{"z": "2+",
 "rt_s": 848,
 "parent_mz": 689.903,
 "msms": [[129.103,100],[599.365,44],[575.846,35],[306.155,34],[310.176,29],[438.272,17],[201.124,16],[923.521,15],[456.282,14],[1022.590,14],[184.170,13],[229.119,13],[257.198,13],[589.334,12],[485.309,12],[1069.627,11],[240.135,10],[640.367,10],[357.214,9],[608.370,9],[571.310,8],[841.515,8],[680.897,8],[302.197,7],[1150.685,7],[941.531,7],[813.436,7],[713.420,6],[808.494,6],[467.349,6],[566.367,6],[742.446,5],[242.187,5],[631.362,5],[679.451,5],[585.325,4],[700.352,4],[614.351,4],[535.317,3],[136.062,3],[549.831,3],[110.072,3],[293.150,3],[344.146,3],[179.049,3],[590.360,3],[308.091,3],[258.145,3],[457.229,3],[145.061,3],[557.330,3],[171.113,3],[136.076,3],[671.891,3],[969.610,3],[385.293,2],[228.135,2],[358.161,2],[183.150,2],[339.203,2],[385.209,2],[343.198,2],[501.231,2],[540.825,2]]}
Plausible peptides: {"VEKVDELKKKY": "99%"}
Matched intensity: 57%
Backbone bonds with an ion: 10 of 10
Source protein: Acyl-CoA-binding protein (Dbi, P31786)
Protein positions: 75-85
Protein's organism: Mus musculus
Precursor neutral mass: 1377.791 Da
Order not shown by the fragments: none
Labelled peaks: y2 at 310.176; y3 at 438.272; y4 at 566.367; y5 at 679.451; y6 at 808.494; y7 at 923.521; y8 at 1022.590; y9 at 1150.685; y9(2+) at 575.846; y10(2+) at 640.367; b2 at 229.119; b3 at 357.214; b4 at 456.282; b5 at 571.310; b6 at 700.352; b7 at 813.436; b8 at 941.531; b9 at 1069.627; b9(2+) at 535.317; b10(2+) at 599.365; y2-NH3 at 293.150; y10-H2O(2+) at 631.362; b3-H2O at 339.203; b10-H2O(2+) at 590.360; a2 at 201.124; precursor-H2O(2+) at 680.897; int(EK-H2O) at 240.135; int(LK) at 242.187; int(KK) at 257.198; int(EK) at 258.145; int(KVD) at 343.198; int(VDE) at 344.146; int(DEL) at 358.161; int(KKK) at 385.293; int(VDEL) at 457.229; Imm-Y at 136.076

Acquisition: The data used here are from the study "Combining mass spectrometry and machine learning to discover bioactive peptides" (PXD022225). Sampled organism(s): Mus musculus. The peptides under study were measured in the absence of a protease digestion step. For these spectra the fragmentation method was HCD.